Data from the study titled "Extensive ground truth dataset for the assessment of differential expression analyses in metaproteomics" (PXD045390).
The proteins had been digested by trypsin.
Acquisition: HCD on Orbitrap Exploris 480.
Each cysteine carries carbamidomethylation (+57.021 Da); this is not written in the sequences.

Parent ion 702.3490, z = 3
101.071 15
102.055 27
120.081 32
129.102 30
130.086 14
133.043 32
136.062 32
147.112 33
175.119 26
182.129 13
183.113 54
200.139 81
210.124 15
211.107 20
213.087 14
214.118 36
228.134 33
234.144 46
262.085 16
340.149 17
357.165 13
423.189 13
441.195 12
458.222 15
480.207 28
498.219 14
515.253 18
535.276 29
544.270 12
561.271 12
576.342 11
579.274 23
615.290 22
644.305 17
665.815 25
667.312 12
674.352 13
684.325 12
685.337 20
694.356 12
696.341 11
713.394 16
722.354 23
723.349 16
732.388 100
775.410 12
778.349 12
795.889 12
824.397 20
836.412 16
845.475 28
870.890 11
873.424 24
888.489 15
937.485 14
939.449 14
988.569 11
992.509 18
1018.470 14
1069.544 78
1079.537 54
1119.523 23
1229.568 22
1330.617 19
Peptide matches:
- QVETGFLTCPVCHSAAISK | 0.90
Monoisotopic mass: 2104.0081 Da; Explained intensity: 54%; Bond coverage: 11 of 18; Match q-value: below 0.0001; Precursor neutral mass: 2104.025 Da; Stretches of unproven order: Q1-V2, E3-T4, P10-V11, H13-I17
Marked peaks: 200.14 [a2] | 1069.54 [y10] | 234.14 [y2] | 228.13 [b2] | 147.11 [y1] | 133.04 [immonium C(cam)] | 120.08 [immonium F] | 129.10 [y1-H2O] | 535.28 [y10(2+)] | 102.06 [immonium E] | 665.82 [y12(2+)] | 873.42 [y8] | 722.35 [y13(2+)] | 1229.57 [y11] | 615.29 [y11(2+)] | 824.40 [y15(2+)] | 211.11 [b2-NH3] | 1330.62 [y12] | 644.31 [b6-H2O] | 340.15 [b3-NH3] | 713.39 [y7] | 262.09 [int TC] | 210.12 [b2-H2O] | 458.22 [b4] | 101.07 [a1] | 939.45 [y17(2+)] | 1018.47 [b9-H2O] | 498.22 [b5-NH3] | 130.09 [y1-NH3] | 441.20 [b4-NH3] | 795.89 [y14(2+)] | 870.89 [b16-H2O(2+)] | 696.34 [p-H2O(3+)]